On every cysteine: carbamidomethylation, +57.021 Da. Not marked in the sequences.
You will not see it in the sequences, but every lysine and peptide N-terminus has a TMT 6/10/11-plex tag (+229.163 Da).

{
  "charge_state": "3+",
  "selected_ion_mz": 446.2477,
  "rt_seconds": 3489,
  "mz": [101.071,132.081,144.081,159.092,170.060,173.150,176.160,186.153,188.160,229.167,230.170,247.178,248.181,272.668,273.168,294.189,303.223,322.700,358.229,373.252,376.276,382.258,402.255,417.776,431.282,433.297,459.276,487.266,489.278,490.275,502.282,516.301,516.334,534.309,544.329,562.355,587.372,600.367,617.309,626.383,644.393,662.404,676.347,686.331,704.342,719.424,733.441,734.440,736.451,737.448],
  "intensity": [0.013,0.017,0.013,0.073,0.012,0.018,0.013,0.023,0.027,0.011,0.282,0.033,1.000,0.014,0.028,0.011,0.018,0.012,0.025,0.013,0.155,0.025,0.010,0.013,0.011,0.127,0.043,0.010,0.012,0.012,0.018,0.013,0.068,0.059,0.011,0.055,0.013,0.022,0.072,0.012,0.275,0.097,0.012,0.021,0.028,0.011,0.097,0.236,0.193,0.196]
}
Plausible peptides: {"QSGDSAWK": 0.90}
Modified residues: only the fixed ones; Monoisotopic mass: 1335.7189 Da; Mass error: +1.8 ppm; Intensity explained: 22%; Bonds covered: 6 of 7; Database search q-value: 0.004
Fragment annotation: {"immonium Q": 101.071, "immonium W": 159.092, "cleaved tag": 230.170, "y2-NH3++": 273.168, "b1": 358.229, "y1": 376.276, "b3": 502.282, "y2": 562.355, "b4": 617.309, "a5": 676.347, "b5-H2O": 686.331, "b5": 704.342}

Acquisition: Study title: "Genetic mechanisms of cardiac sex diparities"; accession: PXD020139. Sample source (organism): Mus musculus. The enzyme used for digestion was trypsin. Spectra were recorded on Q Exactive HF using HCD fragmentation.